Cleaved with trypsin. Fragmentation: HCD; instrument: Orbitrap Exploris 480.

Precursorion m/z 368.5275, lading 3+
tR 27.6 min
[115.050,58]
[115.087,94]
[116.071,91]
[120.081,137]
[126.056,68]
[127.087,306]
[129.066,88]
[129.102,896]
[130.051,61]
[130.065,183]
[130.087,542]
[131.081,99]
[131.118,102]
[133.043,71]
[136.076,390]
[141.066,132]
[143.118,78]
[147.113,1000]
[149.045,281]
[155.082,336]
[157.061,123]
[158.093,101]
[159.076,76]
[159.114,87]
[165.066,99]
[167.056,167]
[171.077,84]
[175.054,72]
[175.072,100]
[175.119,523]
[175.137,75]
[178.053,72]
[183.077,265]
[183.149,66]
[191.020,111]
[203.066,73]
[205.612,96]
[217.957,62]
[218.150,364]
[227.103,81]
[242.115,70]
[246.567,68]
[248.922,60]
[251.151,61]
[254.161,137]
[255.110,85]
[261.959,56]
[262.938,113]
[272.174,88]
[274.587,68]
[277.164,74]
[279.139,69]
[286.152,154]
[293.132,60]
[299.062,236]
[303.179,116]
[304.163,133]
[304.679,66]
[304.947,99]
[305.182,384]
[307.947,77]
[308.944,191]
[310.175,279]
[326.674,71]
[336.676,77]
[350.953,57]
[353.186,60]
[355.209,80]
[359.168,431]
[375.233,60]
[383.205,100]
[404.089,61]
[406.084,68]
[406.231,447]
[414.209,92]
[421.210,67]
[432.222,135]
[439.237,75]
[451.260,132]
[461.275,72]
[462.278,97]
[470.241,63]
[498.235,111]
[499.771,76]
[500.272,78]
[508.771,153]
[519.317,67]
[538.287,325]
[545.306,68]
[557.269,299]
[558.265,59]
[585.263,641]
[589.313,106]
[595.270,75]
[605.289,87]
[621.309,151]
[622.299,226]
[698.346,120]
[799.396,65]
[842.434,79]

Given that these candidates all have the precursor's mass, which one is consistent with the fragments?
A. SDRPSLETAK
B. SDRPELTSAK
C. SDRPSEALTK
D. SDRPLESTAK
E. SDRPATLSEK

B, peptide SDRPELTSAK.

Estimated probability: 0.99
Interpreted peaks:
- y1, 147.113
- y1-H2O, 129.102
- b5, 585.263
- y1-NH3, 130.087
- y4, 406.231
- b3, 359.168
- y3, 305.182
- y2, 218.150
- a5, 557.269
- y9^2, 508.771
- y8^2, 451.260
- b6, 698.346
- int. RPE, 383.205
- a2, 175.072
- y9-H2O^2 13C, 500.272
- y9-H2O^2, 499.771
- b2, 203.066
- y5, 519.317
- b7, 799.396
- b5^2, 293.132